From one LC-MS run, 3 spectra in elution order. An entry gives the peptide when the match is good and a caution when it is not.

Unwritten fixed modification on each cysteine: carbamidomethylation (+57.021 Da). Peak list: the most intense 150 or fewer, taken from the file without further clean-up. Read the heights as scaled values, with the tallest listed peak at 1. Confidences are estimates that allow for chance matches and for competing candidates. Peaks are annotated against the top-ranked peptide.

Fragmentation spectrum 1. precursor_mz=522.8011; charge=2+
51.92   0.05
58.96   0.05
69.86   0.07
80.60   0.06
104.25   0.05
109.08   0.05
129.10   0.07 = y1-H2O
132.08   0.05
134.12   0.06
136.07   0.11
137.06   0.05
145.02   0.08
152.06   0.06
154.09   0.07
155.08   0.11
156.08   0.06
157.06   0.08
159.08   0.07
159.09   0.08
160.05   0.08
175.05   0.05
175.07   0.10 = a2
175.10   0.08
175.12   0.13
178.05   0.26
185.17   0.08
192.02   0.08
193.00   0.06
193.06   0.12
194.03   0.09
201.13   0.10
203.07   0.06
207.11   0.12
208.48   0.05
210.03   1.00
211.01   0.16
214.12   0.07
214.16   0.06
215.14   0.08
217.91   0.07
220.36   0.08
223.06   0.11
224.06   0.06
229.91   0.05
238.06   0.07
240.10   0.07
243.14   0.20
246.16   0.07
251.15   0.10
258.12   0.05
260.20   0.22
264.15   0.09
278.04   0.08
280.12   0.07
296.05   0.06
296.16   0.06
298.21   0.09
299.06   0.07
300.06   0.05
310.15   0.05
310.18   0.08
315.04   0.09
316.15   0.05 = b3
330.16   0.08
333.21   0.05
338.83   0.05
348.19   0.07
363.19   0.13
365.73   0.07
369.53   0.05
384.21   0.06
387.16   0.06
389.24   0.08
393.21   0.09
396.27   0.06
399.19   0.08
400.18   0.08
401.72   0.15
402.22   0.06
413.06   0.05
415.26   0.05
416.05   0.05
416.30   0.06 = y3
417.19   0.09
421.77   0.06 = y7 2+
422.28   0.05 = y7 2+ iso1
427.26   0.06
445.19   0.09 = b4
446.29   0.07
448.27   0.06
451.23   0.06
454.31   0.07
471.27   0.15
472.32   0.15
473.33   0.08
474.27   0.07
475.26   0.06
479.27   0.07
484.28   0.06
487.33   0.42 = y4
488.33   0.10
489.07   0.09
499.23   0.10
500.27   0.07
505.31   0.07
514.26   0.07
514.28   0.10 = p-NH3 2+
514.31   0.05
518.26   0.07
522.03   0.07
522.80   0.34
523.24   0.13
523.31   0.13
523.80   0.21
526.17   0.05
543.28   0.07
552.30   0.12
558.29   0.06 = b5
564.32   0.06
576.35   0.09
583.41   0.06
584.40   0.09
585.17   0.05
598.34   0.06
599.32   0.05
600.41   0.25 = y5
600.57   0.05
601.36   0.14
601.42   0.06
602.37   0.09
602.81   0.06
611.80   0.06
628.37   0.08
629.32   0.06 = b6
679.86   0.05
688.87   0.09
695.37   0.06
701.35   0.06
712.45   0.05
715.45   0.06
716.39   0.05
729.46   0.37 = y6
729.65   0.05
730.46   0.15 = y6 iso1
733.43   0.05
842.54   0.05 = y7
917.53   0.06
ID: SDLELALRK
Reliability: 55%
Alternative assignments: something else (confidence 45%)

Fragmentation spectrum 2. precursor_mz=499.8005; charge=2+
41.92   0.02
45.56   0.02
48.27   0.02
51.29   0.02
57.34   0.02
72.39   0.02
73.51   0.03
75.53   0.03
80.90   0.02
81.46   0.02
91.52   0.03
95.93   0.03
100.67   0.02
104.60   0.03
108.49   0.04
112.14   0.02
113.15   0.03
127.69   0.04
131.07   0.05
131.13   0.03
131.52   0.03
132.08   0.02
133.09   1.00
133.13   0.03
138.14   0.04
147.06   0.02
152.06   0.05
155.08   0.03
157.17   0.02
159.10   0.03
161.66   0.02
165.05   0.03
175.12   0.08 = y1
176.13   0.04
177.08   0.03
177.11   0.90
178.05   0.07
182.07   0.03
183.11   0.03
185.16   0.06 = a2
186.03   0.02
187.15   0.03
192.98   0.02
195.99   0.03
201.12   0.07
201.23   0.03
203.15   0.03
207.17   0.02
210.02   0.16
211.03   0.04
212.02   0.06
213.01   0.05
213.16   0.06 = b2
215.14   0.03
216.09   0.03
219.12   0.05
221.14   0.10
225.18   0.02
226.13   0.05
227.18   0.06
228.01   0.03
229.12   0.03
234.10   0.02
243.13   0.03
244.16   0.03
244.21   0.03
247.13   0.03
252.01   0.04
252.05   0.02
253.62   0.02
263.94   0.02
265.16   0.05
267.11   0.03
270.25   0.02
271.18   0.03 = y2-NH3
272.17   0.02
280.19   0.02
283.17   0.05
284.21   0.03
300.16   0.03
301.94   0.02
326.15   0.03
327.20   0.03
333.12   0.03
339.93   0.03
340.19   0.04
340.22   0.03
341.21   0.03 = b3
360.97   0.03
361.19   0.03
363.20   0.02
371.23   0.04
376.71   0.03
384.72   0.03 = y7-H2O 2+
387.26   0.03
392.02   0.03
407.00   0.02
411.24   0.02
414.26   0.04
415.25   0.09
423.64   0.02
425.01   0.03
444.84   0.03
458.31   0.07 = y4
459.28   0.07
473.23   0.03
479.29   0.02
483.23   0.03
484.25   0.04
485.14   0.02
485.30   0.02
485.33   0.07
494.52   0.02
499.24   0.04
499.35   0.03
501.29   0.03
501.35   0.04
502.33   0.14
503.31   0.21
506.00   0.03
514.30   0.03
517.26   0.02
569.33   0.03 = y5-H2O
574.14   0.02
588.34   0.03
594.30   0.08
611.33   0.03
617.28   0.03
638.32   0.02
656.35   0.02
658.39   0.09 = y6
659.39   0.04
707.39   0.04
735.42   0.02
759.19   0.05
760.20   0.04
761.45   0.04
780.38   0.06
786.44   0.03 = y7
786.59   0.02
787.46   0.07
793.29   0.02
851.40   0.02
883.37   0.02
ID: LVQAEGLLR
Reliability: 30%
Alternative assignments: something else (confidence 70%)

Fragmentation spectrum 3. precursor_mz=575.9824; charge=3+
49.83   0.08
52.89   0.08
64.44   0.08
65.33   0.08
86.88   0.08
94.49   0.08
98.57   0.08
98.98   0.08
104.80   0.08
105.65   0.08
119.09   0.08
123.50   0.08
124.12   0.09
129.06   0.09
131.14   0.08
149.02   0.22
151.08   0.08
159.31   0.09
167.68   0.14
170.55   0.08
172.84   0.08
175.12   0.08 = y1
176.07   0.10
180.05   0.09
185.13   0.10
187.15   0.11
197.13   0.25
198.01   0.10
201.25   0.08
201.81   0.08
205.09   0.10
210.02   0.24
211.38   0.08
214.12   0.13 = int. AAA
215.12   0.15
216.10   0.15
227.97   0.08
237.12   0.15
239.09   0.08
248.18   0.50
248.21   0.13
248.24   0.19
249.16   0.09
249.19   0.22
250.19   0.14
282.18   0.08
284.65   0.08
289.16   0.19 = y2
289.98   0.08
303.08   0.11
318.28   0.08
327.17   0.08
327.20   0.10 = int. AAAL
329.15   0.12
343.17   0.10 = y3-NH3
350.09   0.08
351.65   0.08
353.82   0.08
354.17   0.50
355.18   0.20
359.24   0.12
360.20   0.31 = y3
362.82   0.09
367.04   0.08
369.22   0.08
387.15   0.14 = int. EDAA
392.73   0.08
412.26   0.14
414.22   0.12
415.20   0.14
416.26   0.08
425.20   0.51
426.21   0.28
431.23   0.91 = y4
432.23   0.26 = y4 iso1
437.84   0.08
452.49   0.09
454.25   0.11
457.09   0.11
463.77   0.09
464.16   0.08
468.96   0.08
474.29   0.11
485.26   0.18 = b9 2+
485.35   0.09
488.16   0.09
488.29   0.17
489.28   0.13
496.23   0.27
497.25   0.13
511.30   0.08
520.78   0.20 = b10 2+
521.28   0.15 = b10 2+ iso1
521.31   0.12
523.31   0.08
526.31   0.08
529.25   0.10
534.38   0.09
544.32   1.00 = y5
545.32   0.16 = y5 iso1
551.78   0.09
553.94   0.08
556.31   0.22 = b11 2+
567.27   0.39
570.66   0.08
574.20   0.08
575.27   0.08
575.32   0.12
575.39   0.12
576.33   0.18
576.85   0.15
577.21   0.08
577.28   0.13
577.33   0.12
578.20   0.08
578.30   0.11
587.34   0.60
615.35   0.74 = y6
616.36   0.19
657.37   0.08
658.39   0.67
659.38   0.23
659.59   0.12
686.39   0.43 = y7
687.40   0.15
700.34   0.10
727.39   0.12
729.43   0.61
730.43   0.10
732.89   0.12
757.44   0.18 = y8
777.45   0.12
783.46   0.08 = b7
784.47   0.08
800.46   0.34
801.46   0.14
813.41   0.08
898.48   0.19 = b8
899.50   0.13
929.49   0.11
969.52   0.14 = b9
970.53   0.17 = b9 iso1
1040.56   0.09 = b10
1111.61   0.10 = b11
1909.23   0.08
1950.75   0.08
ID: VVDKLVEDAAAALAANR
Reliability: 90%
Chemical formula: C74H128N22O25
Precursor mass error: -9.7 ppm
Bonds covered: 10 of 16
Organism: Chlamydomonas reinhardtii
Residues the ladder does not order: V1-E7

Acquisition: The sample comes from Chlamydomonas reinhardtii. Conditions of this sample: strain: CC-503 cw92 mt+; material: cells; extract: nuclear proteins; medium: TAP medium; time: 24 h. Digestion of the proteins employed trypsin. The instrument used was maXis.